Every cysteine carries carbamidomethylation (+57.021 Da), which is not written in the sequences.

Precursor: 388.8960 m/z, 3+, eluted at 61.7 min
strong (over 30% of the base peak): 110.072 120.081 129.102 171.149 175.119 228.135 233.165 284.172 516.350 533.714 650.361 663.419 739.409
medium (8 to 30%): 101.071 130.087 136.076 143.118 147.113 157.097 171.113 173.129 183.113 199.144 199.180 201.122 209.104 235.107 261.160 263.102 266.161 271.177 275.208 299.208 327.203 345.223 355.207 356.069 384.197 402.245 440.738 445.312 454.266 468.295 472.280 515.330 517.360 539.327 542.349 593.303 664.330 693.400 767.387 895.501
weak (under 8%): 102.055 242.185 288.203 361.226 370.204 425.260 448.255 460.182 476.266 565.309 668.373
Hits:
  VVAGVAT[+27.9949]ALAHK - 90%
Mods: formylation on T7
Calculated monoisotopic mass: 1163.6663 Da
Mass error: -0.1 ppm
Bond coverage: 10 of 11
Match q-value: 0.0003
Observed mass: 1163.666 Da
Peak identities:
- 147.11: y_1
- 284.17: y_2
- 355.21: y_3
- 468.30: y_4
- 539.33: y_5
- 668.37: y_6
- 739.41: y_7
- 895.50: y_9
- 448.26: y_9²⁺
- 199.14: b_2
- 327.20: b_4
- 129.10: y_1-H2O
- 130.09: y_1-NH3
- 266.16: y_2-H2O
- 650.36: y_6-H2O
- 171.15: a_2
- 242.19: a_3
- 299.21: a_4
- 228.14: VAG internal
- 110.07: H immonium

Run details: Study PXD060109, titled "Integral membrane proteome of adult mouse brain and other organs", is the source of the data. The sample derives from Mus musculus. Proteolytic enzyme: trypsin.